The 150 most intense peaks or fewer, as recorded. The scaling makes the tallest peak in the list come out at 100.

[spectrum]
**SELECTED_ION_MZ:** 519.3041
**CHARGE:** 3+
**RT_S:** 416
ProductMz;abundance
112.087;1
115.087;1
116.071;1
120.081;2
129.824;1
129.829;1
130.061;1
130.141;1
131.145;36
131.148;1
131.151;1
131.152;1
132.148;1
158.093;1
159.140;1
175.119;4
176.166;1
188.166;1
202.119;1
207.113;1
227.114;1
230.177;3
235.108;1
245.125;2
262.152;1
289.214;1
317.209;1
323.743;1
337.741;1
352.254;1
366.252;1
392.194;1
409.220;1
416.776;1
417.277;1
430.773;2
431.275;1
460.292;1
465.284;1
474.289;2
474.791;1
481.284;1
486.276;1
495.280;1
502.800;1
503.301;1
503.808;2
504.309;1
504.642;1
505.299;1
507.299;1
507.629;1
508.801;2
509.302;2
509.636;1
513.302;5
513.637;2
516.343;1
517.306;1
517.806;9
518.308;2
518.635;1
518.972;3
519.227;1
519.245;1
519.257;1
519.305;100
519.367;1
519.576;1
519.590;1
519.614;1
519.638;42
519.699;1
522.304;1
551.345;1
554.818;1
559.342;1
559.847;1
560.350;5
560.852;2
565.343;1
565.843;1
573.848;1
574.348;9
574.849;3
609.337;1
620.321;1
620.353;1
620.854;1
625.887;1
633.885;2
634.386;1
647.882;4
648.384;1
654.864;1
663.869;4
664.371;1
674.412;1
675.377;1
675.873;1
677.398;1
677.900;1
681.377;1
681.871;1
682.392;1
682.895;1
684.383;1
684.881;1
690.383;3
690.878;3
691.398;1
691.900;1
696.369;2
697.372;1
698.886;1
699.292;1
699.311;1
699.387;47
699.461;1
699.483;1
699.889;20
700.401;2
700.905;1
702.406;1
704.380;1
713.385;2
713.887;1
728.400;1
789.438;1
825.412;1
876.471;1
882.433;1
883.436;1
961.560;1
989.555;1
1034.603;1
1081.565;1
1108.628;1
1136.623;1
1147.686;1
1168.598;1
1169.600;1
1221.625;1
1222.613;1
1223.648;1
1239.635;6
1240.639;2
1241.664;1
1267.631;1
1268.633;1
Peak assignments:
ion	m/z
y1+ +R	175.119
y2+ +S	262.152
y3+ +F	409.220
y4+ +L	522.304
y5+ +S	609.337
y6+ +S	696.369
y7+ +E	825.412
y8+ +G	882.433
y9++ +K(tmt)	620.353
b7+	1147.686
b7++	574.348
b8++ +F	647.882
b9++ +S	691.398
y1-NH3+	158.093
y2-NH3+	245.125
y3-NH3+	392.194
b7-H2O++	565.343
b9-H2O++	682.392
p-H2O+++	513.302
p+++	519.305
immonium R-NH3	112.087
immonium F	120.081
reporter	130.141
reporter	131.145
reporter	131.148
reporter	131.151
p-H2O+++ iso1	513.637
b7-H2O++ iso1	565.843
b7++ iso1	574.849
y9++ iso1	620.854
b8++ iso1	648.384
b9-H2O++ iso1	682.895
b9++ iso1	691.900
y6+ iso1	697.372
y8+ iso1	883.436
Suggested sequence: (tmt)-SK(tmt)GESSLFSR, almost certain
PTMs: a TMT 6/10/11-plex tag on the N-terminus and a TMT 6/10/11-plex tag on K2
Formula: C62[13C]8H116N16[15N]2O21
Calculated monoisotopic mass: 1554.8772 Da
Error: +8.5 ppm
Cleavages seen: 9 of 9
Protein: DNA-directed RNA polymerase subunit beta (rpoB, P0A8V4)
Protein positions: 638-647
Taxon: Escherichia coli
Measured neutral mass: 1554.890 Da
Order taken from the database: none

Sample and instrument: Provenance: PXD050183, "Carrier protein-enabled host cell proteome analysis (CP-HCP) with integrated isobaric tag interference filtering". The analysed material came from Escherichia coli. Sample details: strain: DH5-alpha; material: cell lysate digest; medium: LB broth. Proteolysis: trypsin. Instrument: Orbitrap Fusion; fragmentation: HCD.